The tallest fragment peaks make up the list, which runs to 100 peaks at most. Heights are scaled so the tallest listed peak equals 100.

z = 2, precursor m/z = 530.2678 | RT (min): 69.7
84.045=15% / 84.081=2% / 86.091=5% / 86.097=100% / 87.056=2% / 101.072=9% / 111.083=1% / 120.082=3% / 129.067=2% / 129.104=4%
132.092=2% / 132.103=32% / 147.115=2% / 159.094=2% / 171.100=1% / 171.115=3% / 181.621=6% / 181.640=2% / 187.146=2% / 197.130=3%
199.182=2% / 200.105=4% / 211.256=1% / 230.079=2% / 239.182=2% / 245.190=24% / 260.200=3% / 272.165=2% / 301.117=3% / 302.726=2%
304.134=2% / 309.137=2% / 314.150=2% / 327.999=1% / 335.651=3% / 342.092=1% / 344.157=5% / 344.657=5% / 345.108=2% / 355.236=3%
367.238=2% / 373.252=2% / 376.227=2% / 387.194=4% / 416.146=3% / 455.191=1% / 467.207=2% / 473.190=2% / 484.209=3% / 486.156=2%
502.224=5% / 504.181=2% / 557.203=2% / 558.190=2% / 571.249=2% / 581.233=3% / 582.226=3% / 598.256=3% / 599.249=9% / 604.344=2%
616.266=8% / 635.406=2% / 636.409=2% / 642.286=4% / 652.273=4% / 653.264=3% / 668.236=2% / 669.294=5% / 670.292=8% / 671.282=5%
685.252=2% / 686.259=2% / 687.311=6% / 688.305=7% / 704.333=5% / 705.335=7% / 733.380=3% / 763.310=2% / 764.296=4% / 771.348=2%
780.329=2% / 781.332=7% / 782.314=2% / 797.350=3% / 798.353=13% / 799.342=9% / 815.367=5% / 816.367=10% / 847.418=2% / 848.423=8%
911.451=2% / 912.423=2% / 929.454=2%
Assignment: LGTDDNAQLL
Probability: 0.99
Molecular formula: C44H74N12O18 | Calculated mass: 1058.5244 Da | Intensity explained: 52% | Cleavages seen: 8 of 9 | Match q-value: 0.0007 | Observed mass: 1058.521 Da | Cleavage: one end was not made by the enzyme | Residues whose order the peaks leave open: L1-G2
Fragment matches: 86.097 imm(L/I) | 132.103 y1+ | 245.190 y2+ | 84.045 imm(Q-NH3) | 101.072 imm(Q) | 616.266 b6+ | 687.311 b7+ | 669.294 b7-H2O+ | 502.224 b5+ | 815.367 b8+ | 200.105 internal AQ | 387.194 b4+ | 797.350 b8-H2O+ | 598.256 b6-H2O+ | 171.115 b2+ | 301.117 internal DNA | 416.146 internal DDNA | 484.209 b5-H2O+ | 355.236 y3-H2O+ | 230.079 internal DN | 345.108 internal DDN | 373.252 y3+ | 314.150 internal NAQ | 87.056 imm(N) | 272.165 b3+

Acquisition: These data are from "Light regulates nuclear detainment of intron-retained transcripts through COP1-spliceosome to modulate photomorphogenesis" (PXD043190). organism=Arabidopsis thaliana. Sample details: genotype: DCS2 overexpression (YFP tag); treatment: immunoprecipitation bait DCS2 (YFP tag). The digestion used trypsin. Spectra from Orbitrap Fusion, fragmentation method HCD.